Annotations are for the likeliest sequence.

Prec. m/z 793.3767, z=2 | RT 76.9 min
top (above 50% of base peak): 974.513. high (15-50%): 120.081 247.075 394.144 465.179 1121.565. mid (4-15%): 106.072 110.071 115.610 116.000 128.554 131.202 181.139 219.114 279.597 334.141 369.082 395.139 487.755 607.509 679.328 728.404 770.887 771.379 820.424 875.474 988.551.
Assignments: 181.14 -> y1 +R[Label:13C(6)], 820.42 -> y7, 974.51 -> y9 +PG, 487.76 -> y9++, 1121.57 -> y10 +F, 247.08 -> b2 +MD, 394.14 -> b3 +F, 465.18 -> b4 +A, 219.11 -> internal-FA, 334.14 -> internal-DFA, 110.07 -> Imm-H, 120.08 -> Imm-F
Peptide call: MDFAFPGSTNSLHR[Label:13C(6)]
Probability: 0.80
Observed mass: 1584.739 Da

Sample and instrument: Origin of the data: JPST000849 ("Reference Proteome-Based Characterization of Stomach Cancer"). Taxonomy: Homo sapiens. Cleavage enzyme: trypsin. Tandem mass spectra were obtained on Q Exactive by means of HCD fragmentation.